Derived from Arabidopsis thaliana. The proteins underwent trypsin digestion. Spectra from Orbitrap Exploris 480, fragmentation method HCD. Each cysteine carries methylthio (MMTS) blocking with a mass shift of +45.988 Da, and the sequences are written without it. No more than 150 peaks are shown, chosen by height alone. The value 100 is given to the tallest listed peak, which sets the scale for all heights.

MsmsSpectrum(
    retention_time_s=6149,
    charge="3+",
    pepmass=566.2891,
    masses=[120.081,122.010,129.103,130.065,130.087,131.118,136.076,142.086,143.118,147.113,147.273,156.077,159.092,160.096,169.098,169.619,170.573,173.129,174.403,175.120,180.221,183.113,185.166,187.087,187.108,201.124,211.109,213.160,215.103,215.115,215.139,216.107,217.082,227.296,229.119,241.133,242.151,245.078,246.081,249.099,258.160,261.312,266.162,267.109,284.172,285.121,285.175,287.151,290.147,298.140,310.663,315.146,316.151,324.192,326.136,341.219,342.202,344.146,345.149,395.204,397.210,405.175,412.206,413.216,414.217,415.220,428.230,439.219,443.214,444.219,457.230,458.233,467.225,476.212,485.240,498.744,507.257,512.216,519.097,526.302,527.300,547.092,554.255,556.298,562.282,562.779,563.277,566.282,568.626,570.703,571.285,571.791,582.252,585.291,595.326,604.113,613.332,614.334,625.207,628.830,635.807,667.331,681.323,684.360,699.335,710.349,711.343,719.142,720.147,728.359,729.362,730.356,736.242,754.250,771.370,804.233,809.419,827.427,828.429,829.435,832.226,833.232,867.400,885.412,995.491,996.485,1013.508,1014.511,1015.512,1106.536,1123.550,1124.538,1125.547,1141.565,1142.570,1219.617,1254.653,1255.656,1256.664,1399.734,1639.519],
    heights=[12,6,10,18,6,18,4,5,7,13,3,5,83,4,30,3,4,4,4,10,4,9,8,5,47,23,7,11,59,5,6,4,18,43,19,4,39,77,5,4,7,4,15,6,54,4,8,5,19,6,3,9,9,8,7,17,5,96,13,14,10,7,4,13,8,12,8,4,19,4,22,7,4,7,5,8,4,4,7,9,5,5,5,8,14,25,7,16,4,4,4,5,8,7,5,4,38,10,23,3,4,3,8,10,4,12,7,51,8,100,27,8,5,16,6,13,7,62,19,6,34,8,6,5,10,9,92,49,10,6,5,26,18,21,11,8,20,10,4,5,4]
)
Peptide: VDEVLQWVDSLEHK
Confidence in the match: 99%
Mods: none | Formula: C76H117N19O25 | Mass error: -0.8 ppm | Share of listed intensity explained: 72% | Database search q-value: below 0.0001
Labelled peaks: 129.10 y1-H2O, 130.09 y1-NH3, 147.11 y1, 159.09 imm(W), 160.10 imm(W) iso1, 173.13 int. SL-CO, 183.11 int. SL-H2O, 185.17 int. VL-CO, 187.11 a2, 201.12 int. SL, 211.11 int. EV-H2O, 213.16 int. VL, 215.10 b2, 216.11 b2 iso1, 217.08 int. DE-CO, 229.12 int. EV, 242.15 int. LQ, 245.08 int. DE, 246.08 int. DE iso1, 249.10 int. EH-H2O, 266.16 y2-H2O, 267.11 int. EH, 284.17 y2, 285.18 y2 iso1, 287.15 int. QW-CO, 315.15 int. QW, 316.15 a3, 324.19 int. EVL-H2O, 326.14 b3-H2O, 341.22 int. VLQ, 342.20 int. EVL, 344.15 b3, 345.15 b3 iso1, 395.20 y3-H2O, 413.22 y3, 414.22 int. QWV, 415.22 a4, 428.23 int. LQW, 443.21 b4, 444.22 b4 iso1, 457.23 int. DEVL, 458.23 int. DEVL iso1, 467.23 int. SLEH, 498.74 y8-NH3^2+, 507.26 y8^2+, 526.30 y4, 527.30 int. VLQW, 556.30 b5, 562.28 y9-H2O^2+, 562.78 y9-NH3^2+, 563.28 y9-NH3^2+ iso1, 571.29 y9^2+, 571.79 y9^2+ iso1, 595.33 y5-H2O, 613.33 y5, 614.33 y5 iso1, 667.33 b6-NH3, 684.36 b6, 710.35 y6-H2O, 728.36 y6, 729.36 y6 iso1, 809.42 y7-H2O, 827.43 y7, 828.43 y7 iso1, 829.44 y7 iso2, 995.49 y8-H2O, 1013.51 y8, 1014.51 y8 iso1, 1015.51 y8 iso2, 1123.55 y9-H2O, 1124.54 y9-NH3, 1125.55 y9-NH3 iso1, 1141.57 y9, 1142.57 y9 iso1, 1254.65 y10, 1255.66 y10 iso1, 1256.66 y10 iso2